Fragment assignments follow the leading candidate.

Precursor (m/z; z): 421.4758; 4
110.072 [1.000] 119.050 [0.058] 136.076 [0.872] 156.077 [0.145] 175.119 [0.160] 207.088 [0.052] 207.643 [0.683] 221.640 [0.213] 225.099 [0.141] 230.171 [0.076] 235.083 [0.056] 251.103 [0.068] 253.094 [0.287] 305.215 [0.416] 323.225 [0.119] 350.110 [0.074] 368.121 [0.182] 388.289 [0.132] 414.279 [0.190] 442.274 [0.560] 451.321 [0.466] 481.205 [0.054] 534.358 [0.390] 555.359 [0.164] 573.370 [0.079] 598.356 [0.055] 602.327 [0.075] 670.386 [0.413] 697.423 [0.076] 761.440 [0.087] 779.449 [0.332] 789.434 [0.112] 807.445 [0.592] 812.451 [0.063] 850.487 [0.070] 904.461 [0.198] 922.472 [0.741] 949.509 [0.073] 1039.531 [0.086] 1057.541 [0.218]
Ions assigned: 451.321 = y1 +K[+304.2071] | 598.356 = y2 +M[+15.9949] | 442.274 = b1 +[+304.2071]-H | 221.640 = b1^2 | 555.359 = b2 +L | 670.386 = b3 +N[+0.9840] | 807.445 = b4 +H | 922.472 = b5 +D | 534.358 = y2-64 | 697.423 = y3-64 | 812.451 = y4-64 | 949.509 = y5-64 | 789.434 = b4-18 | 904.461 = b5-18 | 414.279 = a1 | 779.449 = a4 | 225.099 = int. N[+0.9840]H-28 | 253.094 = int. N[+0.9840]H | 368.121 = int. N[+0.9840]HD | 481.205 = int. LN[+0.9840]HD | 110.072 = imm(H) | 136.076 = imm(Y) | 305.215 = whole tag
Likeliest peptide: [+304.2071]-HLN[+0.9840]HDYM[+15.9949]K[+304.2071]
Match confidence: very high, 99%
Molecular formula: C62[13C]14H117N15[15N]4O21S
Monoisotopic mass: 1681.8743 Da
Explained intensity: 77%
Cleavages seen: 7 of 7
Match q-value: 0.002
Precursor neutral mass: 1681.874 Da
Residues whose order the peaks leave open: none

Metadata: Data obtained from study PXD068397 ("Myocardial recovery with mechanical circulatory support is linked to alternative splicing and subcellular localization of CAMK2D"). Sample organism: Homo sapiens. Digest: trypsin. Instrument | Q Exactive HF-X. Charge deconvolution was applied to those fragments whose charge was readable.